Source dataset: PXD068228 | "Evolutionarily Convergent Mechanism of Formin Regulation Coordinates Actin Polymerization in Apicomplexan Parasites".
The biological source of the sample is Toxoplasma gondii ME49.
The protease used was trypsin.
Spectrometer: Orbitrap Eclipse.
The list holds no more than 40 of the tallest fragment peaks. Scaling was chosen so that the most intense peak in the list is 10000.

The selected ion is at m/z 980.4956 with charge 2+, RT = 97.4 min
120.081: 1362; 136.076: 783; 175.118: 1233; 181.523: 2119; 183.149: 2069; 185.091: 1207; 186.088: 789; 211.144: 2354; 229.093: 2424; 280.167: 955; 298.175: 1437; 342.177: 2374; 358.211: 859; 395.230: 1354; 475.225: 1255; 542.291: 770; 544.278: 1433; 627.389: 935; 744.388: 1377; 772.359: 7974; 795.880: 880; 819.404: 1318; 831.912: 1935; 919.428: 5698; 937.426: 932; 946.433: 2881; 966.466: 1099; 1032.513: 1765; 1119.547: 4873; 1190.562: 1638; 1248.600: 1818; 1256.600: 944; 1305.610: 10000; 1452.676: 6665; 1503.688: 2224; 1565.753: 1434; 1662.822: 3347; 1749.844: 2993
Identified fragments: 175.118 = y1 +R | 475.225 = y4 +GNE | 772.359 = y7 +PAE | 919.428 = y8 +F | 1032.513 = y9 +L | 1119.547 = y10 +S | 1248.600 = y11 +E | 1305.610 = y12 +G | 1452.676 = y13 +F | 1565.753 = y14 +L | 1662.822 = y15 +P | 831.912 = y15++ | 1749.844 = y16 +S | 211.144 = b2 +LP | 298.175 = b3 +S | 395.230 = b4 +P | 280.167 = b3-H2O | 183.149 = a2 | 185.091 = int PS | 358.211 = int PLF | 544.278 = int PLFGE | 120.081 = Imm-F
Shortlist:
- LPSPLFGESLFPAEGNER 99%
Modifications: none
Calculated mass: 1958.9738 Da
Precursor mass error: +1.5 ppm
Explained intensity: 73%
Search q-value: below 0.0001
Neutral mass: 1958.977 Da
Looks chimeric with: NNLFIGQFDPFGSPTDSHFGSGNLSER/3 at m/z 980.79, with 229.093 = b2 | 342.177 = b3 | 966.466 = y9 | 1190.562 = y11 | 1503.688 = y14